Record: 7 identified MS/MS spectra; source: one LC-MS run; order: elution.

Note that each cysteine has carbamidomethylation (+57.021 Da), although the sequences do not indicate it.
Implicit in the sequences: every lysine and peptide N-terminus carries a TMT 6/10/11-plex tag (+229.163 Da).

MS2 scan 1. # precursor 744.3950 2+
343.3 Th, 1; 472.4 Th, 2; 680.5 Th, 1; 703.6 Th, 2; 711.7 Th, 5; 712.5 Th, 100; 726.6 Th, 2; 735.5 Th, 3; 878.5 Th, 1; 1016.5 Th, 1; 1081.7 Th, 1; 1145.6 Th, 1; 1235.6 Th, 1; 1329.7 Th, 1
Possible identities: {"IEYNESM(ox)K": 0.90}
Modified residues: oxidation on M7; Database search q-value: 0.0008; Protein's organism: Homo sapiens
Ions assigned:
343.3 Th, 1 [b1]; 472.4 Th, 2 [b2]; 680.5 Th, 1 [n/a]; 703.6 Th, 2 [n/a]; 711.7 Th, 5 [n/a]; 712.5 Th, 100 [n/a]; 726.6 Th, 2 [n/a]; 735.5 Th, 3 [precursor-H2O^2+]; 878.5 Th, 1 [b5]; 1016.5 Th, 1 [n/a]; 1081.7 Th, 1 [n/a]; 1145.6 Th, 1 [y7]; 1235.6 Th, 1 [n/a]; 1329.7 Th, 1 [n/a]

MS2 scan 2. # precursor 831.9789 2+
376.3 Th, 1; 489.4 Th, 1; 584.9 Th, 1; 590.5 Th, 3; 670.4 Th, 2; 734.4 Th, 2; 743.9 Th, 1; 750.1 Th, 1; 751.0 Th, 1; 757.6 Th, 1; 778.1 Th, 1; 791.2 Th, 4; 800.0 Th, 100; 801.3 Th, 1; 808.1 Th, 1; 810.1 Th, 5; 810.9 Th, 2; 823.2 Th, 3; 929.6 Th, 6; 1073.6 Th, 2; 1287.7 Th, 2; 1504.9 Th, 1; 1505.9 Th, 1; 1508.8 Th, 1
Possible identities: {"TQM(ox)QPLETLK": 0.90}
Modified residues: oxidation on M3; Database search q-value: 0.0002; Protein's organism: Homo sapiens
Ions assigned:
376.3 Th, 1 [y1]; 489.4 Th, 1 [y2]; 584.9 Th, 1 [n/a]; 590.5 Th, 3 [y3]; 670.4 Th, 2 [n/a]; 734.4 Th, 2 [b4]; 743.9 Th, 1 [n/a]; 750.1 Th, 1 [n/a]; 751.0 Th, 1 [n/a]; 757.6 Th, 1 [n/a]; 778.1 Th, 1 [n/a]; 791.2 Th, 4 [n/a]; 800.0 Th, 100 [n/a]; 801.3 Th, 1 [n/a]; 808.1 Th, 1 [n/a]; 810.1 Th, 5 [n/a]; 810.9 Th, 2 [n/a]; 823.2 Th, 3 [precursor-H2O^2+]; 929.6 Th, 6 [y6]; 1073.6 Th, 2 [b7]; 1287.7 Th, 2 [n/a]; 1504.9 Th, 1 [n/a]; 1505.9 Th, 1 [n/a]; 1508.8 Th, 1 [n/a]

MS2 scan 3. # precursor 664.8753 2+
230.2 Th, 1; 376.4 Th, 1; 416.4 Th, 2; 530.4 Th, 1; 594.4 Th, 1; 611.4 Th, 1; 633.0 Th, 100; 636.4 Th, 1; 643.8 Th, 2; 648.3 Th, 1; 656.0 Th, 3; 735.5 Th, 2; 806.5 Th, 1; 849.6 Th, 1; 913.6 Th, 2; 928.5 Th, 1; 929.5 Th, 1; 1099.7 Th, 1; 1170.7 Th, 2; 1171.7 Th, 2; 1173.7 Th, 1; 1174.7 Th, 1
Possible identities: {"WGYVAM(ox)K": 0.90}
Modified residues: oxidation on M6; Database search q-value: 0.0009; Protein's organism: Homo sapiens
Ions assigned:
230.2 Th, 1 [n/a]; 376.4 Th, 1 [y1]; 416.4 Th, 2 [n/a]; 530.4 Th, 1 [n/a]; 594.4 Th, 1 [y3]; 611.4 Th, 1 [n/a]; 633.0 Th, 100 [n/a]; 636.4 Th, 1 [b3]; 643.8 Th, 2 [n/a]; 648.3 Th, 1 [n/a]; 656.0 Th, 3 [precursor-H2O^2+]; 735.5 Th, 2 [b4]; 806.5 Th, 1 [b5]; 849.6 Th, 1 [n/a]; 913.6 Th, 2 [y6]; 928.5 Th, 1 [n/a]; 929.5 Th, 1 [n/a]; 1099.7 Th, 1 [n/a]; 1170.7 Th, 2 [n/a]; 1171.7 Th, 2 [n/a]; 1173.7 Th, 1 [n/a]; 1174.7 Th, 1 [n/a]

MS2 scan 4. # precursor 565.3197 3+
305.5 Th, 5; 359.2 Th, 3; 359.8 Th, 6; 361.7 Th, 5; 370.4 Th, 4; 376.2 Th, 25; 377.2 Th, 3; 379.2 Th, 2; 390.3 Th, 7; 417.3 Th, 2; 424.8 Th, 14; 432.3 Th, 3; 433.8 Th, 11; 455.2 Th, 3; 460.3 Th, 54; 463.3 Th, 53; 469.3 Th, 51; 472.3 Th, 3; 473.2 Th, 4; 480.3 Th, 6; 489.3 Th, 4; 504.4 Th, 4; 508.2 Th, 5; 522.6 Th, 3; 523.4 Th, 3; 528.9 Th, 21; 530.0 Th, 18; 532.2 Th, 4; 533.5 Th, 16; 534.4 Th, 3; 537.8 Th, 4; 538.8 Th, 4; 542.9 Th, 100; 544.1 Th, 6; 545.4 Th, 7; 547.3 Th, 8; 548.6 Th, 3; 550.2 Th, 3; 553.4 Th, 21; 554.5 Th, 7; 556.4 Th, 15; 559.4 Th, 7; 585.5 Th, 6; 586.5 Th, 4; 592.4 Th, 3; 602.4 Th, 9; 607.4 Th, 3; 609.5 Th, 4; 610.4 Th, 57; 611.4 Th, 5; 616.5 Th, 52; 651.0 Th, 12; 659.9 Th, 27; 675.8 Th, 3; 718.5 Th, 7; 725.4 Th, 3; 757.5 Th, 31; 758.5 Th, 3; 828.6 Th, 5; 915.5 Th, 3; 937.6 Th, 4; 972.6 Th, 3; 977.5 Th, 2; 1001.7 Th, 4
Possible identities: {"AHGNLGSAFFSK": 0.99}
Modified residues: only the fixed ones; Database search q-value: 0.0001; Protein's organism: Homo sapiens
Ions assigned:
305.5 Th, 5 [n/a]; 359.2 Th, 3 [n/a]; 359.8 Th, 6 [n/a]; 361.7 Th, 5 [n/a]; 370.4 Th, 4 [n/a]; 376.2 Th, 25 [y1]; 377.2 Th, 3 [y1 M+1]; 379.2 Th, 2 [n/a]; 390.3 Th, 7 [b6^2+]; 417.3 Th, 2 [n/a]; 424.8 Th, 14 [b7-H2O^2+]; 432.3 Th, 3 [n/a]; 433.8 Th, 11 [b7^2+]; 455.2 Th, 3 [n/a]; 460.3 Th, 54 [b8-H2O^2+]; 463.3 Th, 53 [y2]; 469.3 Th, 51 [b8^2+]; 472.3 Th, 3 [n/a]; 473.2 Th, 4 [n/a]; 480.3 Th, 6 [n/a]; 489.3 Th, 4 [n/a]; 504.4 Th, 4 [n/a]; 508.2 Th, 5 [n/a]; 522.6 Th, 3 [n/a]; 523.4 Th, 3 [n/a]; 528.9 Th, 21 [n/a]; 530.0 Th, 18 [n/a]; 532.2 Th, 4 [n/a]; 533.5 Th, 16 [n/a]; 534.4 Th, 3 [n/a]; 537.8 Th, 4 [n/a]; 538.8 Th, 4 [n/a]; 542.9 Th, 100 [b9^2+]; 544.1 Th, 6 [n/a]; 545.4 Th, 7 [n/a]; 547.3 Th, 8 [n/a]; 548.6 Th, 3 [n/a]; 550.2 Th, 3 [n/a]; 553.4 Th, 21 [n/a]; 554.5 Th, 7 [n/a]; 556.4 Th, 15 [n/a]; 559.4 Th, 7 [n/a]; 585.5 Th, 6 [n/a]; 586.5 Th, 4 [n/a]; 592.4 Th, 3 [n/a]; 602.4 Th, 9 [n/a]; 607.4 Th, 3 [n/a]; 609.5 Th, 4 [b4]; 610.4 Th, 57 [y3]; 611.4 Th, 5 [y3 M+1]; 616.5 Th, 52 [b10^2+]; 651.0 Th, 12 [b11-H2O^2+]; 659.9 Th, 27 [b11^2+]; 675.8 Th, 3 [n/a]; 718.5 Th, 7 [n/a]; 725.4 Th, 3 [n/a]; 757.5 Th, 31 [y4]; 758.5 Th, 3 [y4 M+1]; 828.6 Th, 5 [y5]; 915.5 Th, 3 [y6]; 937.6 Th, 4 [b8]; 972.6 Th, 3 [y7]; 977.5 Th, 2 [n/a]; 1001.7 Th, 4 [n/a]

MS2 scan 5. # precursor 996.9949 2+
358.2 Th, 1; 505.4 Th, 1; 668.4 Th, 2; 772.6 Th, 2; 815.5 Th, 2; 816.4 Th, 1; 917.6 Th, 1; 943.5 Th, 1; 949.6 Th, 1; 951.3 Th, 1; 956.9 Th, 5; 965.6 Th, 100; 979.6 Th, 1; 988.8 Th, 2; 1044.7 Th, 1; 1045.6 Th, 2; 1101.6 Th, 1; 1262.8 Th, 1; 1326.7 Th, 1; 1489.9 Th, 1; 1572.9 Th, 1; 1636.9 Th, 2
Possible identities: {"QFYFTQGGNLM(ox)SQAR": 0.90}
Modified residues: oxidation on M11; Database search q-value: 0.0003; Protein's organism: Homo sapiens
Ions assigned:
358.2 Th, 1 [n/a]; 505.4 Th, 1 [b2]; 668.4 Th, 2 [b3]; 772.6 Th, 2 [n/a]; 815.5 Th, 2 [b4]; 816.4 Th, 1 [n/a]; 917.6 Th, 1 [n/a]; 943.5 Th, 1 [n/a]; 949.6 Th, 1 [n/a]; 951.3 Th, 1 [n/a]; 956.9 Th, 5 [n/a]; 965.6 Th, 100 [n/a]; 979.6 Th, 1 [n/a]; 988.8 Th, 2 [n/a]; 1044.7 Th, 1 [n/a]; 1045.6 Th, 2 [n/a]; 1101.6 Th, 1 [b7]; 1262.8 Th, 1 [n/a]; 1326.7 Th, 1 [n/a]; 1489.9 Th, 1 [n/a]; 1572.9 Th, 1 [n/a]; 1636.9 Th, 2 [n/a]

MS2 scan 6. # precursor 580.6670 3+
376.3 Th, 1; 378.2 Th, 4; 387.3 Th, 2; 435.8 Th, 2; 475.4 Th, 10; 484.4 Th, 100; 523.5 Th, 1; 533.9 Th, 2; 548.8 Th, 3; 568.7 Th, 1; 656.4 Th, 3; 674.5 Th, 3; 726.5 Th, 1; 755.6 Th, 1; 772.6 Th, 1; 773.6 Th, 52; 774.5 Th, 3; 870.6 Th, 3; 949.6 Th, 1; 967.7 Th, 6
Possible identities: {"IETTVPPSGLNLNR": 0.90}
Modified residues: only the fixed ones; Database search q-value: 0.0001; Protein's organism: Homo sapiens
Ions assigned:
376.3 Th, 1 [n/a]; 378.2 Th, 4 [n/a]; 387.3 Th, 2 [y7^2+]; 435.8 Th, 2 [n/a]; 475.4 Th, 10 [b7-H2O^2+ or y9-H2O^2+]; 484.4 Th, 100 [y9^2+ or b7^2+]; 523.5 Th, 1 [n/a]; 533.9 Th, 2 [n/a]; 548.8 Th, 3 [n/a]; 568.7 Th, 1 [n/a]; 656.4 Th, 3 [b4-H2O]; 674.5 Th, 3 [b4]; 726.5 Th, 1 [n/a]; 755.6 Th, 1 [n/a]; 772.6 Th, 1 [n/a]; 773.6 Th, 52 [y7 or b5]; 774.5 Th, 3 [n/a]; 870.6 Th, 3 [n/a]; 949.6 Th, 1 [n/a]; 967.7 Th, 6 [n/a]

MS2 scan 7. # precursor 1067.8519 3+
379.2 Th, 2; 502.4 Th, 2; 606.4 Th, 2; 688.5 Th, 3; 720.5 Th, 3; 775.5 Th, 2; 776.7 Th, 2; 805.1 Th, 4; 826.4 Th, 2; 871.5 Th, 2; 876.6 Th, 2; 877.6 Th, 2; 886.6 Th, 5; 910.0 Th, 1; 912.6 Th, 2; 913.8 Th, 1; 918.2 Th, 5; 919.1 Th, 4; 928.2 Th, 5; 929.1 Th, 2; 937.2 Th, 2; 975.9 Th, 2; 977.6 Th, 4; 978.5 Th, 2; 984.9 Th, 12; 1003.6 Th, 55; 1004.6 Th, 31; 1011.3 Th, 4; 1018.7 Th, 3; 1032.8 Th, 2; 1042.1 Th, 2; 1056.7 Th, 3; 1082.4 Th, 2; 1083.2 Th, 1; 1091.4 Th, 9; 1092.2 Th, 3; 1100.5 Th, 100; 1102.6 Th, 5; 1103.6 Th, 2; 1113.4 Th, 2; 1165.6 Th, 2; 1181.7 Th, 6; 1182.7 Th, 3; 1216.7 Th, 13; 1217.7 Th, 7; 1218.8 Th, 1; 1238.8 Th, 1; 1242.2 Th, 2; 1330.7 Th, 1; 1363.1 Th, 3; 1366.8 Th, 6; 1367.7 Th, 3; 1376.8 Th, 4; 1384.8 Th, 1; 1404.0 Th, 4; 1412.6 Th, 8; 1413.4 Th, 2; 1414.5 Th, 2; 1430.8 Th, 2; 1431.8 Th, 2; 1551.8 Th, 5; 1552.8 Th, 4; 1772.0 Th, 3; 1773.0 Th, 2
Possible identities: {"ASNWSTTGFGQGQGYTINVPWNQVGM(ox)R": 0.99}
Modified residues: oxidation on M26; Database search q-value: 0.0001; Protein's organism: Homo sapiens
Ions assigned:
379.2 Th, 2 [y3]; 502.4 Th, 2 [b3]; 606.4 Th, 2 [y5]; 688.5 Th, 3 [b4]; 720.5 Th, 3 [y6]; 775.5 Th, 2 [b5]; 776.7 Th, 2 [n/a]; 805.1 Th, 4 [b14^2+]; 826.4 Th, 2 [n/a]; 871.5 Th, 2 [n/a]; 876.6 Th, 2 [b6]; 877.6 Th, 2 [n/a]; 886.6 Th, 5 [b15^2+]; 910.0 Th, 1 [n/a]; 912.6 Th, 2 [n/a]; 913.8 Th, 1 [n/a]; 918.2 Th, 5 [n/a]; 919.1 Th, 4 [n/a]; 928.2 Th, 5 [b16-H2O^2+]; 929.1 Th, 2 [n/a]; 937.2 Th, 2 [b16^2+]; 975.9 Th, 2 [n/a]; 977.6 Th, 4 [b7]; 978.5 Th, 2 [b7 M+1]; 984.9 Th, 12 [b17-H2O^2+]; 1003.6 Th, 55 [y8]; 1004.6 Th, 31 [y8 M+1]; 1011.3 Th, 4 [y18^2+]; 1018.7 Th, 3 [n/a]; 1032.8 Th, 2 [n/a]; 1042.1 Th, 2 [n/a]; 1056.7 Th, 3 [n/a]; 1082.4 Th, 2 [n/a]; 1083.2 Th, 1 [n/a]; 1091.4 Th, 9 [b19-H2O^2+]; 1092.2 Th, 3 [n/a]; 1100.5 Th, 100 [b19^2+]; 1102.6 Th, 5 [y9]; 1103.6 Th, 2 [y9 M+1]; 1113.4 Th, 2 [y20^2+]; 1165.6 Th, 2 [n/a]; 1181.7 Th, 6 [b9]; 1182.7 Th, 3 [b9 M+1]; 1216.7 Th, 13 [y10]; 1217.7 Th, 7 [y10 M+1]; 1218.8 Th, 1 [n/a]; 1238.8 Th, 1 [n/a]; 1242.2 Th, 2 [n/a]; 1330.7 Th, 1 [n/a]; 1363.1 Th, 3 [n/a]; 1366.8 Th, 6 [b11]; 1367.7 Th, 3 [b11 M+1]; 1376.8 Th, 4 [n/a]; 1384.8 Th, 1 [n/a]; 1404.0 Th, 4 [n/a]; 1412.6 Th, 8 [n/a]; 1413.4 Th, 2 [n/a]; 1414.5 Th, 2 [n/a]; 1430.8 Th, 2 [y12]; 1431.8 Th, 2 [b25-H2O^2+]; 1551.8 Th, 5 [b13]; 1552.8 Th, 4 [b13 M+1]; 1772.0 Th, 3 [b15]; 1773.0 Th, 2 [b15 M+1]

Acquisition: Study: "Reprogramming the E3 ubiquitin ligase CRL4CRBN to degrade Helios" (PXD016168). The origin of the sample is Homo sapiens. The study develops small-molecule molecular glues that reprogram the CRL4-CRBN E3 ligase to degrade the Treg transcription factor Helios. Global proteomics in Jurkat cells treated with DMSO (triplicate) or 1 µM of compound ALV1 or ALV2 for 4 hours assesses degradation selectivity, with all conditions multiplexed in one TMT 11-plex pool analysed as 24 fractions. Recorded for this sample: run type: fraction series; strain: Jurkat; material: cells; health: T-cell acute lymphoblastic leukemia cell line; time: 4 hours; tmt channels: vehicle (DMSO) x3, ALV1 1 µM, ALV2 1 µM; fraction: 17. Proteins were digested with trypsin. The peptide ions were fragmented by CID; the mass spectrometer was Orbitrap Fusion Lumos. Low-resolution MS/MS; allow 0.5 m/z on fragment masses.